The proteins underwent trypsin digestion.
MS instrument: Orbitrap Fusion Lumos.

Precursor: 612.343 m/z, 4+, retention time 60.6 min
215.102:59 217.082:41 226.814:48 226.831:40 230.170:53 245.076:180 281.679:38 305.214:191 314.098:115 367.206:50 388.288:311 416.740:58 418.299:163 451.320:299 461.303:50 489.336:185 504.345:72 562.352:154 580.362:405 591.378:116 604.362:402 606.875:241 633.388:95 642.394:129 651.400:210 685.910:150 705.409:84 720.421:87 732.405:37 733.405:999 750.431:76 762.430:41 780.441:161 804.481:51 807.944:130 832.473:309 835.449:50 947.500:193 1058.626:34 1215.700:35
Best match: [TMTpro]-LADEVDESAK[TMTpro]EAEK[TMTpro]
Match confidence: 0.99
Chemical formula: C87[13C]21H179N19[15N]6O37; Theoretical neutral mass: 2445.3420 Da; Share of listed intensity explained: 86%; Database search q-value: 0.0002; Neutral mass: 2445.343 Da; Order taken from the database: none
What each peak is: internal VD = 215.102 | internal ES = 217.082 | internal DE = 245.076 | y2-H2O++ = 281.679 | intact tag = 305.214 | b1 = 418.299 | y1 = 451.320 | b2 = 489.336 | internal AK[TMTpro] = 504.345 | y2-H2O = 562.352 | y2 = 580.362 | internal SAK[TMTpro] = 591.378 | b3 = 604.362 | y5++ = 606.875 | y3-H2O = 633.388 | y6++ = 642.394 | y3 = 651.400 | y7++ = 685.910 | a4 = 705.409 | internal ESAK[TMTpro] = 720.421 | b4 = 733.405 | y8++ = 750.431 | y4-H2O = 762.430 | y4 = 780.441 | a5 = 804.481 | y9++ = 807.944 | b5 = 832.473 | b6 = 947.500